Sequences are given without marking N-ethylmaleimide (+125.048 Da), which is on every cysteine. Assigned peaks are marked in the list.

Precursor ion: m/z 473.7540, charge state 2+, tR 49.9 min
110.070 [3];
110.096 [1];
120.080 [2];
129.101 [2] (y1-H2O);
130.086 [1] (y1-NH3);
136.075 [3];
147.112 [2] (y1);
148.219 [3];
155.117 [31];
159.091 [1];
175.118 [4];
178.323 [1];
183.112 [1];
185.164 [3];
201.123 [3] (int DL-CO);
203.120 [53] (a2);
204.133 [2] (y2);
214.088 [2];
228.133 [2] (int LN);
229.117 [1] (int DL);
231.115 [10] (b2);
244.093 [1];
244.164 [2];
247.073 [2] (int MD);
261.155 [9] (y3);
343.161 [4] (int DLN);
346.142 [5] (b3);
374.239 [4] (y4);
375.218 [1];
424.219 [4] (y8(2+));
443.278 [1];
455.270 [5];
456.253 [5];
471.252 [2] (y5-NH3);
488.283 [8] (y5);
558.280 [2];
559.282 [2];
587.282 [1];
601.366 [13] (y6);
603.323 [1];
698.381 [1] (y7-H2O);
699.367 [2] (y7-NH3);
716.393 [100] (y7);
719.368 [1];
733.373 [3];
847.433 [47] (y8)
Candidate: VMDLNLGGK (confident)
Modifications: none
Calculated mass: 945.4954 Da
Precursor error: -2.0 ppm
Backbone bonds with an ion: 8 of 8
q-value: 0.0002

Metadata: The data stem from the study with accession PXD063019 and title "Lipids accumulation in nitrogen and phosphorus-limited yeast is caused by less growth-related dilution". Organisms in this study: Yarrowia lipolytica and Rhodotorula toruloides. The sample: strain: IFO0880; material: cells; method: label-free data-dependent acquisition, Orbitrap Fusion Lumos. The digesting enzyme was trypsin. Fragmentation type: HCD.